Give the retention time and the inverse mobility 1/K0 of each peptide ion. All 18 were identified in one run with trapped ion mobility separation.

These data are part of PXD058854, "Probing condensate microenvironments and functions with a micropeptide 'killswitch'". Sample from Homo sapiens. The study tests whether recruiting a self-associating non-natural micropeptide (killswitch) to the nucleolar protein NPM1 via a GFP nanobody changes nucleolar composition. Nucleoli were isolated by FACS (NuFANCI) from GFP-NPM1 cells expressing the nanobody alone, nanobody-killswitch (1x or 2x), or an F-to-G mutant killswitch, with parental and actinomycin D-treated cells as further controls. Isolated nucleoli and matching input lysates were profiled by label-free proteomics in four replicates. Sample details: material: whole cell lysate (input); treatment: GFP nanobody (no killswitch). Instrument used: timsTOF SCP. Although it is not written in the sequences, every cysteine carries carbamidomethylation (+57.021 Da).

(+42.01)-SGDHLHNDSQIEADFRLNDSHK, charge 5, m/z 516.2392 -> 1/K0 0.790, RT 28.3 min
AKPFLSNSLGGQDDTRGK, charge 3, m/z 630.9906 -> 1/K0 0.877, RT 21.7 min
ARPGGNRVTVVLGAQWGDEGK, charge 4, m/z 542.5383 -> 1/K0 0.872, RT 31.3 min
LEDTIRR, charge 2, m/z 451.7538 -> 1/K0 0.794, RT 17.3 min
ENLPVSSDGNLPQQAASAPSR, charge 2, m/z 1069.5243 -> 1/K0 1.199, RT 28.6 min
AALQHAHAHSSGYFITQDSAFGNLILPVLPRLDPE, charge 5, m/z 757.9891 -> 1/K0 1.018, RT 58.5 min
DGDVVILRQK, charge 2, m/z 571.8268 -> 1/K0 0.914, RT 22.0 min
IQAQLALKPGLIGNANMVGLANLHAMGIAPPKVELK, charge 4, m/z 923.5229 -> 1/K0 1.123, RT 54.1 min
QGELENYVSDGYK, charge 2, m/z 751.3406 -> 1/K0 1.021, RT 28.9 min
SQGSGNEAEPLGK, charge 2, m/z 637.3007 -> 1/K0 0.905, RT 13.5 min
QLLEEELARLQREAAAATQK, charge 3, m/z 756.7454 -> 1/K0 0.982, RT 48.2 min
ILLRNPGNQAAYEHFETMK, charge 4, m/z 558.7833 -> 1/K0 0.872, RT 32.1 min
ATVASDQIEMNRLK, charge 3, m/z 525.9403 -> 1/K0 0.825, RT 25.1 min
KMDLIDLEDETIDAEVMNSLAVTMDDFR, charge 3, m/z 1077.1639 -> 1/K0 1.098, RT 63.7 min
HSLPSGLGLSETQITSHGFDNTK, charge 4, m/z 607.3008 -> 1/K0 0.895, RT 35.8 min
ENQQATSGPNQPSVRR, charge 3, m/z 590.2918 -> 1/K0 0.812, RT 11.6 min
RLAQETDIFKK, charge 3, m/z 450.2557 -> 1/K0 0.761, RT 21.2 min
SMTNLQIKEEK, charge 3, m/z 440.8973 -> 1/K0 0.771, RT 19.6 min